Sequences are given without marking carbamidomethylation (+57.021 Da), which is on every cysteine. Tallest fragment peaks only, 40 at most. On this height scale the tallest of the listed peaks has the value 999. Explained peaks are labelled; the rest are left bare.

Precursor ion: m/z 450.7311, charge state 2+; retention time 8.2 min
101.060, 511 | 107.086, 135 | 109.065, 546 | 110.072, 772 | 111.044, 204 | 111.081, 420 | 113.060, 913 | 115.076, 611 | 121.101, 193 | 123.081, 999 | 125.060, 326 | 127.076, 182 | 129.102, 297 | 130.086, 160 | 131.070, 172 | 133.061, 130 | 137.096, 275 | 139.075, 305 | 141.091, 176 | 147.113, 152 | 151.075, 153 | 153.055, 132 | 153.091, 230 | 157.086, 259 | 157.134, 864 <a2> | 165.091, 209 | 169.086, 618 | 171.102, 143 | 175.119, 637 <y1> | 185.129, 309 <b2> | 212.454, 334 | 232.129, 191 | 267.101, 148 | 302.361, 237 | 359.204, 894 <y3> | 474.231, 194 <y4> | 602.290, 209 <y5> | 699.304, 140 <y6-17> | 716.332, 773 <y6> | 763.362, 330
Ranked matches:
1) ALNQDPSR	almost certain
Modifications: none
Precursor mass error: +1.7 ppm
Matched intensity: 28%
Precursor neutral mass: 899.448 Da

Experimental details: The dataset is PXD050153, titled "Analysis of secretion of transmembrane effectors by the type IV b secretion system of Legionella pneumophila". Source organism: Legionella pneumophila. Digestion enzyme: trypsin. The instrument in this experiment was Q Exactive; ions were fragmented by HCD.